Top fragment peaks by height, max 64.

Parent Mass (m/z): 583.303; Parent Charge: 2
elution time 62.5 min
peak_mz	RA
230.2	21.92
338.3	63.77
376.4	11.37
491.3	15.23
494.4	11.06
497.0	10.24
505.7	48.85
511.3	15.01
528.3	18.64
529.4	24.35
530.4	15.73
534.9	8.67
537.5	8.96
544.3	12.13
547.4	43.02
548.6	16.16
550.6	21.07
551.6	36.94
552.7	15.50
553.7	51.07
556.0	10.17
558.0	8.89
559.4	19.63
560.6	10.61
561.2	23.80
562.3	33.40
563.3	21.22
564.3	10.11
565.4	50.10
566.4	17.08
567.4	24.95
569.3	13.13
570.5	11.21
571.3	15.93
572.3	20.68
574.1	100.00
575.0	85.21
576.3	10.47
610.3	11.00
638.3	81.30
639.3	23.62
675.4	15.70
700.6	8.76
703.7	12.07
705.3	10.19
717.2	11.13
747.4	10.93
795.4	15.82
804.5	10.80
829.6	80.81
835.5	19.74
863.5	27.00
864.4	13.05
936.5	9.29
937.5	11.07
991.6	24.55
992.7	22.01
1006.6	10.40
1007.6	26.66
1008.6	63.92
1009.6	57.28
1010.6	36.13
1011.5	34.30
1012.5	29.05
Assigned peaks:
528.3: y4
675.4: y5
338.3: y5++
835.5: y6
491.3: b2
638.3: b3
863.5: b5
991.6: b6
511.3: y4-NH3
610.3: a3
574.1: p-H2O++
639.3: b3 iso1
864.4: b5 iso1
Proposed sequence: [+229.1629]-TC[+57.0215]FPQQR [fairly confident, 95%]
Modifications: a TMT 6/10/11-plex tag on the N-terminus and carbamidomethylation on C2 | Molecular formula: C47[13C]4H81N14[15N]O14S | Calculated monoisotopic mass: 1164.5913 Da | Source protein: Dystrobrevin beta (DTNB, O60941) | Species: Homo sapiens | Observed mass: 1164.591 Da

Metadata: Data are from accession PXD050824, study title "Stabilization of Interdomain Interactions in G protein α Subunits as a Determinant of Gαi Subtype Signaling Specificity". This one is from Homo sapiens. Peptides were produced with trypsin as the protease. Instrument used: Orbitrap Fusion. Fragmentation used: CID. Fragment masses are of low resolution, good to about 0.5 m/z.